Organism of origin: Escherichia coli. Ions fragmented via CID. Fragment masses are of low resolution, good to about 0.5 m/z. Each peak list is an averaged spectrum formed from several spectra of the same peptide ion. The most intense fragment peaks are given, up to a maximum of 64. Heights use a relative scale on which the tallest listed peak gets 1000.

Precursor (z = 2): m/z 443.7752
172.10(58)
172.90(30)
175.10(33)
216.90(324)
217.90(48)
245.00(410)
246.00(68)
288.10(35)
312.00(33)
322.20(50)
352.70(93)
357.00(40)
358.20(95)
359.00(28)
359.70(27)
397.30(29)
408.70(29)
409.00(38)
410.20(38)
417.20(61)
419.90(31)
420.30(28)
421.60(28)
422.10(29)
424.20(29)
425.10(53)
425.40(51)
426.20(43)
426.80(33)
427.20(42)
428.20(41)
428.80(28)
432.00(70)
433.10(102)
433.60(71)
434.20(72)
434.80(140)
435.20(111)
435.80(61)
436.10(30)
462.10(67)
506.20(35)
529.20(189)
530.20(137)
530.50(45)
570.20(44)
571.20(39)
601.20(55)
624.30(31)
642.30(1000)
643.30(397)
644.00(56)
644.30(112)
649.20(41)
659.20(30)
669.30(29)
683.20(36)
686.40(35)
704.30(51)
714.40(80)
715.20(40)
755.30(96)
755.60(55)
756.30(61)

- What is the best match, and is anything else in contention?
  MLLTPLAK (confidence 95%)

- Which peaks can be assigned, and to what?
  y5 = 529.20 | y6 = 642.30 | y7 = 755.30 | b2 = 245.00 | b3 = 358.20 | b6 = 669.30 | y6-H2O = 624.30 | a2 = 216.90 | precursor-H2O(2+) = 434.80 | y6 iso1 = 643.30

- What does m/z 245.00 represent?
  You are looking at b2 at m/z 245.00, which corresponds to the first 2 residues (ML), charge 1+.

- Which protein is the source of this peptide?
  Methyl-accepting chemotaxis protein II (tar, P07017), residues 215 to 222.

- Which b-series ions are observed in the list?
  b2, b3 and b6.